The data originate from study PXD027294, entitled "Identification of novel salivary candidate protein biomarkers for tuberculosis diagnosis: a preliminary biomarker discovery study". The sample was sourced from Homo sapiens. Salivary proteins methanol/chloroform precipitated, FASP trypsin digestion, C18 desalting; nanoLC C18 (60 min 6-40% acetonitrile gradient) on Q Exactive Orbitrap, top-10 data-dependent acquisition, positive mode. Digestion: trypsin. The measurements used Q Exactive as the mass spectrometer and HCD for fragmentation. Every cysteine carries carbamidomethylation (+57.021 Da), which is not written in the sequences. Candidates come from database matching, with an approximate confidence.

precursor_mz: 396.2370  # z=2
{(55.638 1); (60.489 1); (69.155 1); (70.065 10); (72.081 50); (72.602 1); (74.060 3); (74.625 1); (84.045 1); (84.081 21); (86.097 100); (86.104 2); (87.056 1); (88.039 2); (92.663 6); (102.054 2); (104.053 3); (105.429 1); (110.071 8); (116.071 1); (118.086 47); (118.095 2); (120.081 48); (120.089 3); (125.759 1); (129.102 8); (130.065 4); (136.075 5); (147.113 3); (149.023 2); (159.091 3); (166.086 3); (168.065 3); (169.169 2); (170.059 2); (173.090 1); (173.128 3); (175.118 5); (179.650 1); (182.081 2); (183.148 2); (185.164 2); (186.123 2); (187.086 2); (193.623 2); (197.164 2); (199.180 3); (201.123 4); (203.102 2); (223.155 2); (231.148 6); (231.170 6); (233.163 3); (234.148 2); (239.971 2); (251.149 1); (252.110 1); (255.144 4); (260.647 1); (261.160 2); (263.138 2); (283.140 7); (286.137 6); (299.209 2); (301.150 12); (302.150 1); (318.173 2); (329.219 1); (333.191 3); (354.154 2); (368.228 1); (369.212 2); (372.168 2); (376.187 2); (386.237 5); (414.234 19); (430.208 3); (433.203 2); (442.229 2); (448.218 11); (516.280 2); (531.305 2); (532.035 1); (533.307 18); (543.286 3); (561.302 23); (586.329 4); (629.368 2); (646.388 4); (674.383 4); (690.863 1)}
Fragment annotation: 118.086 = y1 +V; 231.170 = y2 +L; 186.123 = b2 +KG; 301.150 = b3 +D; 414.234 = b4 +I; 561.302 = b5 +F; 674.383 = b6 +L; 283.140 = b3-H2O; 543.286 = b5-H2O; 386.237 = a4; 533.307 = a5; 646.388 = a6; 233.163 = int. IF-CO; 261.160 = int. IF; 286.137 = int. GDI; 376.187 = int. DIF; 72.081 = imm. V; 84.081 = imm. K-NH3; 86.097 = imm. L/I; 88.039 = imm. D; 120.081 = imm. F
First choice: KGDIFLV
Confidence: 85%
PTMs: none | Chemical formula: C38H62N8O10 | Theoretical neutral mass: 790.4589 Da | Error: +0.7 ppm | Bond coverage: 5 of 6 | Observed mass: 790.459 Da | Stretches of unproven order: K1-G2